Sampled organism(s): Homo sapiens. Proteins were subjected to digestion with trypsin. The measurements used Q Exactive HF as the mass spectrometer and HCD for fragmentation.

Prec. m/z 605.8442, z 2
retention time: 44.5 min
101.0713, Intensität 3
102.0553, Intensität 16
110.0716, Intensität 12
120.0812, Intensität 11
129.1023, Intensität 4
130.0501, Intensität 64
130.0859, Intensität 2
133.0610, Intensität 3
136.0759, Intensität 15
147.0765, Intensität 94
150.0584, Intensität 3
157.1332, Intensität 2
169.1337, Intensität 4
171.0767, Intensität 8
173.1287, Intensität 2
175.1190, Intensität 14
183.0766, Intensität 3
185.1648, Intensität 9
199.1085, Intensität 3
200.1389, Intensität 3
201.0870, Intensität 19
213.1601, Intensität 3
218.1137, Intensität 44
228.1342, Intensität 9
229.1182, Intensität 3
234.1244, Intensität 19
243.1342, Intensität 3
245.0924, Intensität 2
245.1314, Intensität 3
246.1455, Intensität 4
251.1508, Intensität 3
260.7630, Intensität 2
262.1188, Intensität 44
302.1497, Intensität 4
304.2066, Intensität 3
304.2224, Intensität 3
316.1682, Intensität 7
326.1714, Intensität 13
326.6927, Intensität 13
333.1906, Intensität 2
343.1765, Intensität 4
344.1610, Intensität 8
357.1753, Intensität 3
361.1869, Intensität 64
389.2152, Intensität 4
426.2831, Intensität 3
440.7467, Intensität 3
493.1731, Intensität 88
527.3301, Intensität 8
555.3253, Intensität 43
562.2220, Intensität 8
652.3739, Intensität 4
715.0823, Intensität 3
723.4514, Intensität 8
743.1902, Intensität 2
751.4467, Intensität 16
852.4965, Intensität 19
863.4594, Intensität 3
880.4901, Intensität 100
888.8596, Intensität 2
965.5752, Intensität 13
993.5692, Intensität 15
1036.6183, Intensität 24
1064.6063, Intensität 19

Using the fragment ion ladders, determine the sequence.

The precursor sits at m/z 605.8442 with charge 2+, so the neutral mass is 1209.674 Da.

In the b series, reading runs from the N-terminus and begins at a proton (1.007):
b? 426.2831: +425.2758 = an unread stretch
b? 555.3253: +129.0422 = E
b? 652.3739: +97.0486 = P
b? 751.4467: +99.0728 = V
b? 880.4901: +129.0434 = E
b? 993.5692: +113.0791 = L/I
b? 1064.6063: +71.0371 = A
From the last b ion up to MH+ less water: 128.06 = Q

Combined: [425.2758]EPVELAQ. These steps give only the mass of each gap. L stands for leucine or isoleucine, which have the same mass.

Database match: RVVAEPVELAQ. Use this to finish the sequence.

425.2758: RVVA, 425.275 by calculation
The whole peptide comes to 1209.672 Da, against 1209.674 measured.

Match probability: 99%
Peak identities: 880.49 [b(8)] | 147.08 [y(1)] | 130.05 [y(1)-17] | 218.11 [y(2)] | 555.33 [b(5)] | 1036.62 [a(10)] | 201.09 [y(2)-17] | 852.50 [a(8)] | 1064.61 [b(10)] | 751.45 [b(7)] | 102.06 [imm. E] | 993.57 [b(9)] | 326.17 [int(EPV)] | 326.69 [b(6)^2] | 965.58 [a(9)] | 527.33 [a(5)] | 723.45 [a(7)] | 652.37 [b(6)] | 426.28 [b(4)] | 863.46 [b(8)-17] | 229.12 [int(VE)] | 243.13 [int(EL)] | 440.75 [b(8)^2] | 101.07 [imm. Q]